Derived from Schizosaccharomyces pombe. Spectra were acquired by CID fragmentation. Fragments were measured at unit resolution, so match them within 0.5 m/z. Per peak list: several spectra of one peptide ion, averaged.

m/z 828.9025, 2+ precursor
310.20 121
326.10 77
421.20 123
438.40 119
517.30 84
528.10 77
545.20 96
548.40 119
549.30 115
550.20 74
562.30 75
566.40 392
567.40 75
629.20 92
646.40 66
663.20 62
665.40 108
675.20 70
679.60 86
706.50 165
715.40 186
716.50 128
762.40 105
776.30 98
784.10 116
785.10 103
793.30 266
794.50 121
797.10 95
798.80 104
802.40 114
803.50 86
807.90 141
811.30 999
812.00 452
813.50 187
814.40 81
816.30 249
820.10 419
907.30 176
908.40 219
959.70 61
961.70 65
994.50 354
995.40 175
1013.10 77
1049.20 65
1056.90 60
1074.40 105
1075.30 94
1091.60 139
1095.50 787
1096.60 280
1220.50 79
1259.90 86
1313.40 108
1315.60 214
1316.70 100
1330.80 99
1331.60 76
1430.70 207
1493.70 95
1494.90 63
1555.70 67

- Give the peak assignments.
  310.20,y2 +YK
438.40,y3 +Q
566.40,y4 +Q
679.60,y5 +I
793.30,y6 +N
907.30,y7 +N
994.50,y8 +S
1095.50,y9 +T
1315.60,y11 +GY
715.40,y12++ +N
562.30,b5
663.20,b6 +T
1091.60,b10
421.20,y3-NH3
776.30,y6-NH3
706.50,y12-H2O++
545.20,b5-NH3
646.40,b6-NH3
1074.40,b10-NH3
1493.70,b13-NH3
548.40,y9++ or y4-H2O
820.10,precursor-H2O++
567.40,y4 M+1
995.40,y8 M+1
1096.60,y9 M+1
1316.70,y11 M+1

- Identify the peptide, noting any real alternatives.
  #1 LNNGYTSNNIQQYK 99%